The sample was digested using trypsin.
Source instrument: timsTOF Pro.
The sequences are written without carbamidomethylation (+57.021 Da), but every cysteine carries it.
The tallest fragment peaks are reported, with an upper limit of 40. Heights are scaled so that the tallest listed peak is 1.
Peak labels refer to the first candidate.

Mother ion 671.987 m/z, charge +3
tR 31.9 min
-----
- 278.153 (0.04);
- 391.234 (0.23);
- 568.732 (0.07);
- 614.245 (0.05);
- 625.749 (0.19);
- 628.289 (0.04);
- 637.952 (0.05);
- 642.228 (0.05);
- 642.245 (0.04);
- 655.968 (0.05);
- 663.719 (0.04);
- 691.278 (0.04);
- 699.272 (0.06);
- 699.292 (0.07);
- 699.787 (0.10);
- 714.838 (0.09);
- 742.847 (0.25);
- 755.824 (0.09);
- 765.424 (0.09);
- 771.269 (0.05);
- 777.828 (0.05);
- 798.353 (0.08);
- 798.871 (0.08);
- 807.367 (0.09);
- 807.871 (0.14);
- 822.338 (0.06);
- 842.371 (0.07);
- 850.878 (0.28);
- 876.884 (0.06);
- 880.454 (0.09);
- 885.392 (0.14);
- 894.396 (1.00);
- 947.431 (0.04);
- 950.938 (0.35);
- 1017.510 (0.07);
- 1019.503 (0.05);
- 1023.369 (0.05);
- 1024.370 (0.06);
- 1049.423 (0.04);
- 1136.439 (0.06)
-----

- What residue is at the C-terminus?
  Lysine, i.e. K.

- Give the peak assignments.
  278.153 = y2+, 391.234 = y3+, 765.424 = y6+, 880.454 = y7+, 1017.510 = y8+, 742.847 = y13++, 807.367 = y14++, 850.878 = y15++, 894.396 = y16++, 950.938 = y17++, 798.353 = y14-H2O++, 842.371 = y15-NH3++, 885.392 = y16-H2O++, 807.871 = y14++ iso1

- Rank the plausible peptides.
  LLSSEGGSHEHDINFLMK (prob. 99%)

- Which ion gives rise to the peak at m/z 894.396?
  That's y16++ at m/z 894.396, in other words the last 16 residues (SSEGGSHEHDINFLMK), charge 2+.

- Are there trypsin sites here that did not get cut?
  The peptide contains none.